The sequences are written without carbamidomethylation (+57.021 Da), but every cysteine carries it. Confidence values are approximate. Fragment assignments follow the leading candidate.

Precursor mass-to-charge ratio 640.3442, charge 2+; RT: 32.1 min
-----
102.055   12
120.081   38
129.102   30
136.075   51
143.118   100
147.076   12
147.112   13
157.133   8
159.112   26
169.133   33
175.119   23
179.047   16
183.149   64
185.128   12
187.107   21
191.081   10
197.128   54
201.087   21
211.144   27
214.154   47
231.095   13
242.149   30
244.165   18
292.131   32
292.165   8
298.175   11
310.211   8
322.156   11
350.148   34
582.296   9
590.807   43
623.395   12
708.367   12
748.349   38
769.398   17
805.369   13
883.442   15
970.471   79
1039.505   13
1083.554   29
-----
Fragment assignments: 175.119 [y1], 769.398 [y6], 883.442 [y7], 970.471 [y8], 1083.554 [y9], 590.807 [y10(2+)], 197.128 [b2], 310.211 [b3], 582.296 [y10-NH3(2+)], 169.133 [a2], 298.175 [internal PIS], 120.081 [immonium F], 136.075 [immonium Y]
ID: VPISNGFQYVR
Certainty: 0.99
Matched intensity: 38%; Bonds covered: 6 of 10; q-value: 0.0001

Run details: Sample from Arabidopsis thaliana. Sample details: material: anthers; time: flower stage 12-15; genotype: QQS overexpression (35S:QQS-Flag); extract: anti-FLAG immunoprecipitation. The peptides result from digestion with trypsin. These are HCD spectra acquired on LTQ.